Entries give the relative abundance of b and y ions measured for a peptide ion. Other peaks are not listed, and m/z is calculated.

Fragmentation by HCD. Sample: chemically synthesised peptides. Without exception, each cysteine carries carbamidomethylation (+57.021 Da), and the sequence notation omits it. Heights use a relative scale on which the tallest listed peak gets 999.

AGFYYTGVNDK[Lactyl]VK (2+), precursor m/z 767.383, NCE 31
932.505: 999 = y8
276.134: 501 = b3
1095.568: 461 = y9
831.457: 440 = y7
147.113: 248 = y1
675.367: 173 = y5
774.436: 168 = y6
439.198: 159 = b4
561.324: 116 = y4
446.297: 112 = y3
129.066: 108 = b2
1258.631: 76 = y10
246.181: 56 = y2
703.309: 51 = b6
1288.584: 45 = b11
602.261: 33 = b5
694.330: 20 = b12 2+
1387.653: 16 = b12
973.441: 7 = b9
703.354: 7 = y11 2+

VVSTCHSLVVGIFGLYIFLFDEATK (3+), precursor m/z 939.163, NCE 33
547.254: 999 = b5
147.113: 882 = y1
966.529: 377 = y17 2+
1246.635: 169 = y10
626.840: 166 = b12 2+
248.160: 166 = y2
1083.572: 158 = y9
319.198: 155 = y3
916.995: 150 = y16 2+
1066.588: 134 = y19 2+
286.176: 129 = b3

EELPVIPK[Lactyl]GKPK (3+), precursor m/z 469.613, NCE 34
726.451: 999 = y6
363.729: 429 = y6 2+
244.166: 334 = y2
839.535: 295 = y7
147.113: 271 = y1
259.092: 248 = b2
420.271: 126 = y7 2+
429.282: 120 = y4
518.332: 119 = y9 2+
372.177: 101 = b3
629.398: 99 = y5

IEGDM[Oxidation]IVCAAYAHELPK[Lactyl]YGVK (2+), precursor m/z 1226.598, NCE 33
763.435: 999 = y6
466.266: 295 = y4
876.519: 285 = y7
1142.620: 285 = y9
1376.721: 270 = y11
1213.658: 209 = y10
1005.562: 200 = y8
1518.795: 183 = y13
303.203: 166 = y3
562.218: 158 = b5
1447.758: 148 = y12
147.113: 115 = y1
246.181: 111 = y2
243.134: 95 = b2
415.182: 71 = b4

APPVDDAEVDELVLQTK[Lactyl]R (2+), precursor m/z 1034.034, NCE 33
998.515: 999 = y17 2+
1898.971: 764 = y16
169.097: 761 = b2
1173.647: 674 = y9
1272.716: 551 = y10
717.425: 461 = y5
1401.758: 436 = y11
175.119: 388 = y1
1472.796: 378 = y12
1058.620: 374 = y8
1587.822: 321 = y13
1702.849: 290 = y14
266.150: 239 = b3
816.494: 229 = y6
604.341: 211 = y4
476.283: 204 = y3
1801.918: 169 = y15
929.578: 161 = y7
365.218: 136 = b4
795.352: 120 = b8
595.272: 114 = b6
666.309: 113 = b7
480.245: 112 = b5
375.235: 75 = y2

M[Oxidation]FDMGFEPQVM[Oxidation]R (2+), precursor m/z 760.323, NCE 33
410.138: 999 = b3
646.334: 820 = y5
295.111: 744 = b2
979.467: 434 = y8
175.119: 334 = y1
775.377: 254 = y6
1110.507: 229 = y9
1225.534: 207 = y10
922.445: 176 = y7
322.154: 108 = y2
598.200: 71 = b5
421.223: 61 = y3
541.179: 54 = b4
1372.602: 36 = y11
549.281: 35 = y4
874.311: 27 = b7
745.268: 24 = b6

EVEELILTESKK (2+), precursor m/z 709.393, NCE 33
147.113: 999 = y1
705.414: 554 = y6
229.118: 492 = b2
818.498: 482 = y7
1189.667: 391 = y10
931.582: 376 = y8
592.330: 317 = y5
1060.625: 204 = y9
487.203: 169 = b4
358.161: 159 = b3
362.240: 145 = y3
491.282: 121 = y4

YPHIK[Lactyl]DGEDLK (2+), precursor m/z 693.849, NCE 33
563.791: 999 = y9 2+
260.197: 659 = y2
876.431: 536 = y7
989.515: 457 = y8
147.113: 450 = y1
612.317: 319 = y10 2+
398.182: 258 = b3
1126.574: 256 = y9
561.288: 187 = y5
1127.500: 174 = b9
676.315: 130 = y6
375.224: 99 = y3
1012.473: 96 = b8
883.431: 95 = b7
261.123: 90 = b2
511.266: 66 = b4
826.409: 49 = b6
711.382: 47 = b5
1240.584: 45 = b10
1223.627: 28 = y10
564.254: 11 = b9 2+